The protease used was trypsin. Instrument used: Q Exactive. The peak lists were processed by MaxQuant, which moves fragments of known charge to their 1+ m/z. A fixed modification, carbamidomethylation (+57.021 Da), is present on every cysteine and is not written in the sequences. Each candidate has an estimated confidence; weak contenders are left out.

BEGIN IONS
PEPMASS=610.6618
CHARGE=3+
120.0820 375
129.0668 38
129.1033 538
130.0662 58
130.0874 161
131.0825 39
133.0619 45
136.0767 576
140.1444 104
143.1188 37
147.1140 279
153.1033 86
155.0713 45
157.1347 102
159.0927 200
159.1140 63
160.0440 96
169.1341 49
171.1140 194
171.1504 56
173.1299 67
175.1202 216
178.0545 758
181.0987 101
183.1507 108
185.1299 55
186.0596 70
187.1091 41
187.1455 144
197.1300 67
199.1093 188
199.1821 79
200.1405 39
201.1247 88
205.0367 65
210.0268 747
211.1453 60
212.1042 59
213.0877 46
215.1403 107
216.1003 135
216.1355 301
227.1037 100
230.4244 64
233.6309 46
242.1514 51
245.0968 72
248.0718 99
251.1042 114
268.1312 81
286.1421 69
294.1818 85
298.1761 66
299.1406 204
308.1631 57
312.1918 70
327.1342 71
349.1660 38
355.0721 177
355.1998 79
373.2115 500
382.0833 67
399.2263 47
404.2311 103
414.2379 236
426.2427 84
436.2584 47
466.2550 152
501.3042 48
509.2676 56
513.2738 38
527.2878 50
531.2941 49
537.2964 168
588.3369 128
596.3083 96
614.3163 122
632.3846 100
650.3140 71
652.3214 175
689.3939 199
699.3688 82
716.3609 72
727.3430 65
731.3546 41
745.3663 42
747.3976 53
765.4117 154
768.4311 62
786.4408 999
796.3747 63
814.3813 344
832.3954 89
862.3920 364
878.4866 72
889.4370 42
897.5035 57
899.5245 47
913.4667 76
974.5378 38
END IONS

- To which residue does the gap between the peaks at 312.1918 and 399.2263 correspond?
  The observed gap, 87.0345, agrees with the residue mass of serine (S), 87.0320.

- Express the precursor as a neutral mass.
  The value is 1828.964 Da, the product of (m/z − 1.00728) and 3.

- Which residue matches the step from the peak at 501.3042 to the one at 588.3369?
  The residue matching the gap of 87.0327 is serine (S), residue mass 87.0320.

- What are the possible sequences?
  TPLSQSMSVLPTSKPEK - firm

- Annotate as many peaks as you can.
  y1: 147.1140
y3: 373.2115
y3^2: 187.1091
y4: 501.3042
y5: 588.3369
y6: 689.3939
y7: 786.4408
y8: 899.5245
b2: 199.1093
b3: 312.1918
b4: 399.2263
b5: 527.2878
b6: 614.3163
b7: 745.3663
b8: 832.3954
y1-18: 129.1033
y1-17: 130.0874
y2-17^2: 130.0662
y3-18: 355.1998
y4-18^2: 242.1514
y7-18: 768.4311
b2-18: 181.0987
b3-18: 294.1818
b5-18: 509.2676
b6-18: 596.3083
b7-18: 727.3430
b8-18: 814.3813
b9-18: 913.4667
a2: 171.1140
internal PTS-18: 268.1312
internal PTS: 286.1421
internal PLS: 298.1761
internal PTSK: 414.2379
internal PLSQS: 513.2738

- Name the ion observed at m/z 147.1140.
  m/z 147.1140 corresponds to y1, i.e. the last residue (K), charge 1+.

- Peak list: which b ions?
  b2, b3, b4, b5, b6, b7 and b8.

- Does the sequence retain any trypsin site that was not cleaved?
  The peptide contains none.

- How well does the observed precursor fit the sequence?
  Computed m/z 610.6608, giving +1.7 ppm error.